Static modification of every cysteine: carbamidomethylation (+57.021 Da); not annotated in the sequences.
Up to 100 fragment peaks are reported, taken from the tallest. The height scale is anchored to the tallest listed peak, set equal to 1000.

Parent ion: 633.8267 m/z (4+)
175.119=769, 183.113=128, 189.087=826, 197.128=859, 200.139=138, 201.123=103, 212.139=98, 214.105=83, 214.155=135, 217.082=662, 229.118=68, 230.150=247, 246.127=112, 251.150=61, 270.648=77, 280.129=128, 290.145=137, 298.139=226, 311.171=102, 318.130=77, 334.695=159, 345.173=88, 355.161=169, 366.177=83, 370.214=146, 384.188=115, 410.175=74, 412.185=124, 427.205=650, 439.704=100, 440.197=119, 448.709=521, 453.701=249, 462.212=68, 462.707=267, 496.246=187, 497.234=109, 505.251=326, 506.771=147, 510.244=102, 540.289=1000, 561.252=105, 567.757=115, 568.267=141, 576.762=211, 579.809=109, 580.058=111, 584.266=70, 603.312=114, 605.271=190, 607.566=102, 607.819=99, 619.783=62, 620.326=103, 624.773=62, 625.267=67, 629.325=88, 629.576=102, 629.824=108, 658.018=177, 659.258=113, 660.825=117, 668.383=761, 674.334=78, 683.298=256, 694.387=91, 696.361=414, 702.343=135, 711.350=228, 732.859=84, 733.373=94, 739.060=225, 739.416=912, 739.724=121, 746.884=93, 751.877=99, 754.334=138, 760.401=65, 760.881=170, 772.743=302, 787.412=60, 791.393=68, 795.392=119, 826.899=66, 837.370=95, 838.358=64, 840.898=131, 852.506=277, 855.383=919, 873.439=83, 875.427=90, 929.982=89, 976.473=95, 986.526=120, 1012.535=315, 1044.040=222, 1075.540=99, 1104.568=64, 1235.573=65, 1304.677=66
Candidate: SETKDLLFRDDTVCLAKLHDR
Match confidence: very high, 99%
Formula: C108H178N32O36S
Calculated monoisotopic mass: 2531.2802 Da
Mass error: -1.0 ppm
Share of listed intensity explained: 59%
Backbone bonds with an ion: 17 of 20
From protein: Serotransferrin (TF, P02787)
Taxon: Homo sapiens
Neutral mass: 2531.278 Da
Identified fragments: 175.119 = y1, 290.145 = y2, 427.205 = y3, 214.105 = y3(2+), 540.289 = y4, 270.648 = y4(2+), 668.383 = y5, 334.695 = y5(2+), 739.416 = y6, 370.214 = y6(2+), 852.506 = y7, 1012.535 = y8, 506.771 = y8(2+), 873.439 = y14(2+), 929.982 = y15(2+), 620.326 = y15(3+), 986.526 = y16(2+), 658.018 = y16(3+), 1044.040 = y17(2+), 696.361 = y17(3+), 739.060 = y18(3+), 772.743 = y19(3+), 579.809 = y19(4+), 217.082 = b2, 318.130 = b3, 561.252 = b5, 674.334 = b6, 787.412 = b7, 603.312 = b10(2+), 660.825 = b11(2+), 711.350 = b12(2+), 760.881 = b13(2+), 840.898 = b14(2+), 410.175 = y3-NH3, 791.393 = y13-NH3(2+), 702.343 = b12-H2O(2+), 751.877 = b13-H2O(2+), 189.087 = a2, 629.325 = prec-H2O(4+), 629.576 = prec-NH3(4+), 183.113 = TV-H2O internal, 200.139 = AK internal, 201.123 = TV internal, 212.139 = TK-H2O internal, 229.118 = DL internal, 230.150 = TK internal, 251.150 = LH internal, 366.177 = LHD internal, 580.058 = y19(4+)+i, 629.824 = prec-NH3(4+)+i

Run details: Origin (species): Homo sapiens. The peptides come from proteins digested with trypsin. Dissociation method: HCD.